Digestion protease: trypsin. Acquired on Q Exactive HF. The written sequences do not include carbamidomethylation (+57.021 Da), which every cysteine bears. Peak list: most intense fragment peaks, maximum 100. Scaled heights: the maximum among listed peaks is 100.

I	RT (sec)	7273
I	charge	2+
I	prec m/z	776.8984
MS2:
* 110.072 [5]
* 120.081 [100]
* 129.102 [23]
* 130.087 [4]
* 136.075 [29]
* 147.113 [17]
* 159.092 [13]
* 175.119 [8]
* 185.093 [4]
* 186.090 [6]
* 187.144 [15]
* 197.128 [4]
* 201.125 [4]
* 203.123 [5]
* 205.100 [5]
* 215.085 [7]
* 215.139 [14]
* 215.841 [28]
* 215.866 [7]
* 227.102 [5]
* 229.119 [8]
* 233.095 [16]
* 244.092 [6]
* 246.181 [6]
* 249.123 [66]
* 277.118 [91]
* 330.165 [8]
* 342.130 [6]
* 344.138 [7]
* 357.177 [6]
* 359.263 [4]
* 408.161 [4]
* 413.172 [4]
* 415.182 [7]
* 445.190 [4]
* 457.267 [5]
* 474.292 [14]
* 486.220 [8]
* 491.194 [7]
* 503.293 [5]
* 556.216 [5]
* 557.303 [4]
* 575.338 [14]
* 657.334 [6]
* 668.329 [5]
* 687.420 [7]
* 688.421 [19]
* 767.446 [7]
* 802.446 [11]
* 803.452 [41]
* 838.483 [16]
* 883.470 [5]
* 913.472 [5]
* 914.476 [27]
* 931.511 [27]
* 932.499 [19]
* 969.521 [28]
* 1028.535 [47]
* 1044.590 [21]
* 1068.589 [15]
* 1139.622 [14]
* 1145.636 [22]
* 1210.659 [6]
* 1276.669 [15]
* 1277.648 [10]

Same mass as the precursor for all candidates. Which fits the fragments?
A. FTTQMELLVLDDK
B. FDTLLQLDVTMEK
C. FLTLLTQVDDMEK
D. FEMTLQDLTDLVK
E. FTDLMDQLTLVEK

The answer is D. Count the b and y ions that match: 2 for A, 2 for B, 2 for C, 13 for D and 3 for E.

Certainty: very strong
Assigned peaks: y_1 +K at 147.11 | y_2 +V at 246.18 | y_3 +L at 359.26 | y_4 +D at 474.29 | y_5 +T at 575.34 | y_6 +L at 688.42 | y_7 +D at 803.45 | y_8 +Q at 931.51 | y_9 +L at 1044.59 | y_10 +T at 1145.64 | y_11 +M at 1276.67 | b_2 +FE at 277.12 | b_3 +M at 408.16 | y_1-18 at 129.10 | y_1-17 at 130.09 | y_4-17 at 457.27 | y_8-17 at 914.48 | b_4-18 at 491.19 | a_2 at 249.12 | int. TL-28 at 187.14 | int. TL-18 at 197.13 | int. DL-28 at 201.13 | int. MT-28 at 205.10 | int. MT-18 at 215.09 | int. TL at 215.14 | int. DL at 229.12 | int. MT at 233.10 | int. QD at 244.09 | int. DLT at 330.17 | int. LQD at 357.18 | int. DLTD at 445.19 | immonium F at 120.08